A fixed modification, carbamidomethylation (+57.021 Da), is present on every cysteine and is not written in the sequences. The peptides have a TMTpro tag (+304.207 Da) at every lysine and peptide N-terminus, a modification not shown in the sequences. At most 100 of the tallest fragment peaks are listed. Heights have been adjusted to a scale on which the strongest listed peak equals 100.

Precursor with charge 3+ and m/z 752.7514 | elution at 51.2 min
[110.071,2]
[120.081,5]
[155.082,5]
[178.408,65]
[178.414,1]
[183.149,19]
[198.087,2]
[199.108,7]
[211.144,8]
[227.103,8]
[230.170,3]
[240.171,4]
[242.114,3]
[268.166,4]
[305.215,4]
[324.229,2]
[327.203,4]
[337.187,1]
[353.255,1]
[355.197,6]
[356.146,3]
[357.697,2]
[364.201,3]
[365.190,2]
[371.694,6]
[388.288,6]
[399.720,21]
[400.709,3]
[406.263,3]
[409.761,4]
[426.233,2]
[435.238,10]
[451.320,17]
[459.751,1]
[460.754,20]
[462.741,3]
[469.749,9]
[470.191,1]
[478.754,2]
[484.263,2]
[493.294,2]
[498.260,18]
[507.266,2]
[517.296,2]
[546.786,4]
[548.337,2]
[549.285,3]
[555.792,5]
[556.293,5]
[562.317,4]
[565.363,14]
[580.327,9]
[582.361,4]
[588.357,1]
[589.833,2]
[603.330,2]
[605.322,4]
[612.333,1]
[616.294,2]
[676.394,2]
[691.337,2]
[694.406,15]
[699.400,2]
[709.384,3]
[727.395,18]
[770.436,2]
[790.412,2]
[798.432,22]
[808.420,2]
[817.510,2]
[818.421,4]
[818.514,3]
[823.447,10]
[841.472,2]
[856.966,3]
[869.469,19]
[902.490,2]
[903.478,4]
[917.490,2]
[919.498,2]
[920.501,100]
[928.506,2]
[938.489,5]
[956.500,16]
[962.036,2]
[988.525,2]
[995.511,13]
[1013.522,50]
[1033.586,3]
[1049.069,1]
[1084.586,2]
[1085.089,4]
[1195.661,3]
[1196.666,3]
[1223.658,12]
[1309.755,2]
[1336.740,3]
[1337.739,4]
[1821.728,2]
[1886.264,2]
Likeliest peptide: TSSFAASGPLIPEENK
Conf.: 0.99
Mods: only the fixed ones
Formula: C88[13C]14H164N20[15N]4O32
Theoretical neutral mass: 2255.2295 Da
Error: +1.3 ppm
Share of listed intensity explained: 65%
Bonds covered: 14 of 15
Protein match: AP-4 complex subunit beta-1 (AP4B1, Q9Y6B7)
Protein's organism: Homo sapiens
Measured neutral mass: 2255.232 Da
Order not fixed by the main ion series: P9-L10
Marked peaks: {"y1": 451.320, "y2": 565.363, "y3": 694.406, "y4": 823.447, "y5": 920.501, "y5^2": 460.754, "y6": 1033.586, "y6^2": 517.296, "b1": 406.263, "b2": 493.294, "b3": 580.327, "b4": 727.395, "b5": 798.432, "b6": 869.469, "b7": 956.500, "b8": 1013.522, "b10": 1223.658, "b11": 1336.740, "y2-NH3": 548.337, "y3-H2O": 676.394, "y5-H2O": 902.490, "y5-NH3": 903.478, "y15-NH3^2": 917.490, "b3-H2O": 562.317, "b4-H2O": 709.384, "b7-H2O": 938.489, "b8-H2O": 995.511, "a4": 699.400, "a5": 770.436, "a6": 841.472, "a7": 928.506, "a10": 1195.661, "internal GP": 155.082, "internal PL-CO": 183.149, "internal PE-CO": 199.108, "internal PL": 211.144, "internal PE": 227.103, "internal SGP": 242.114, "internal GPL": 268.166, "internal PLI": 324.229, "internal SGPL": 355.197, "internal PEE": 356.146, "internal PEEN": 470.191, "imm F": 120.081, "whole tag": 305.215, "a10 isotope": 1196.666, "b11 isotope": 1337.739}

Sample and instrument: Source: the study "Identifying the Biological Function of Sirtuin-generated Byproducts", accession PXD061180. The sample derives from Homo sapiens. The digesting enzyme was trypsin. MS instrument: Orbitrap Fusion Lumos | fragmentation: HCD.